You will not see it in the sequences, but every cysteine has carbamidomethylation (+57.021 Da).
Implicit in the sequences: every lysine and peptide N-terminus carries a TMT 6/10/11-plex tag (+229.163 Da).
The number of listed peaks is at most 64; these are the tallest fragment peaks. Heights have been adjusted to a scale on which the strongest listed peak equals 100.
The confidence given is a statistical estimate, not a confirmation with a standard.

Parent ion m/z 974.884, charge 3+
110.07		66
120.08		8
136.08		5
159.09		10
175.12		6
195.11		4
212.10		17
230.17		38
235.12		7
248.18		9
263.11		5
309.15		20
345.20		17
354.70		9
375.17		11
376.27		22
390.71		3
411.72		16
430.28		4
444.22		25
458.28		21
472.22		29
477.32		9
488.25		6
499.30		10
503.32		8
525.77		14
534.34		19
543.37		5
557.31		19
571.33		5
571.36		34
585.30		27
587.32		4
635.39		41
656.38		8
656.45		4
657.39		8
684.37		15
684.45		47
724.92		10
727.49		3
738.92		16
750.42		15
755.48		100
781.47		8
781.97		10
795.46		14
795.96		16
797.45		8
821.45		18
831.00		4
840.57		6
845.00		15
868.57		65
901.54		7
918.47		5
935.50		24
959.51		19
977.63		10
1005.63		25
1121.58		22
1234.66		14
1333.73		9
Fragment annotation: 376.27 is y1 +K, 477.32 is y2 +T, 534.34 is y3 +G, 635.39 is y4 +T, 750.42 is y5 +D, 821.45 is y6 +A, 935.50 is y7 +N, 1121.58 is y8 +W, 1234.66 is y9 +L, 1333.73 is y10 +V, 959.51 is y15++, 345.20 is b1 +D, 458.28 is b2 +L, 571.36 is b3 +L, 684.45 is b4 +L, 755.48 is b5 +A, 868.57 is b6 +I, 1005.63 is b7 +H, 503.32 is b7++, 657.39 is b10++ +PPN, 738.92 is b11++ +Y, 795.46 is b12++ +I, 845.00 is b13++ +V, 901.54 is b14++ +L, 918.47 is y7-NH3, 430.28 is a2, 543.37 is a3, 656.45 is a4, 727.49 is a5, 840.57 is a6, 977.63 is a7, 195.11 is PP internal, 212.10 is PN internal, 235.12 is HP internal, 309.15 is PPN internal, 375.17 is PNY internal, 472.22 is PPNY internal, 488.25 is PNYI internal, 585.30 is PPNYI internal, 587.32 is PNYIV internal, 684.37 is PPNYIV internal, 110.07 is immonium H, 136.08 is immonium Y, 159.09 is immonium W, 230.17 is whole tag, 795.96 is b12++ M+1
Peptide call: DLLLAIHPPNYIVLWNADTGTK (confident)
Modifications: only the fixed ones
Formula: C131[13C]8H218N30[15N]2O36
Monoisotopic mass: 2921.6421 Da
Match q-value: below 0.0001
Taxon: Mus musculus
Precursor neutral mass: 2921.630 Da
Order taken from the database: P8-N10

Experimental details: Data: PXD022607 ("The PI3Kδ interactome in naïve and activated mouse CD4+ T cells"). The sample originates from Mus musculus. Protease used: trypsin. The fragmentation method was HCD, and the measurements were made on Q Exactive Plus.